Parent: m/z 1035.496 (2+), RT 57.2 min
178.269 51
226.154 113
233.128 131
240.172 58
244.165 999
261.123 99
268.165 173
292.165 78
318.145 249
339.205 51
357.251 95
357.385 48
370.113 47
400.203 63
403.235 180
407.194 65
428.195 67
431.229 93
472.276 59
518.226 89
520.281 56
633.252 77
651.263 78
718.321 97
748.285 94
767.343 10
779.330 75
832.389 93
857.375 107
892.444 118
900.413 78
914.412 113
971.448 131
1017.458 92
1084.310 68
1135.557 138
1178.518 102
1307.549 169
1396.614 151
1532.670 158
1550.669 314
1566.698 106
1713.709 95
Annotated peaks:
  244.165 y2 +PK
  357.251 y3 +I
  472.276 y4 +D
  261.123 b2 +YP
  318.145 b3 +G
  431.229 b4 +L
  1178.518 b10
  1307.549 b11 +E
  857.375 b14^2+ +YKD
  226.154 y2-H2O
  233.128 a2
  403.235 a4
  268.165 internal PGL
  292.165 internal YK
  407.194 internal YKD
  428.195 internal PGLC(+57.02)
Peptide: YPGLC(+57.02)TNEKDEYKDIPK [confident]
Modified residues: carbamidomethylation on C5
Monoisotopic mass: 2068.9776 Da
Matched intensity: 52%
Backbone bonds with an ion: 8 of 16
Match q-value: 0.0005
Order taken from the database: Y1-P2, C5-D10, Y12-K13, P16-K17

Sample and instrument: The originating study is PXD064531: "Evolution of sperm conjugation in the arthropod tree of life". The sample: organism: Cuerna striata; material: spermatostyles (pooled from several males); extract: SDS-PAGE gel slice, in-gel tryptic digest; fraction: gel slice 4. Digestion: trypsin. The experiment used Orbitrap Fusion Lumos as its mass spectrometer.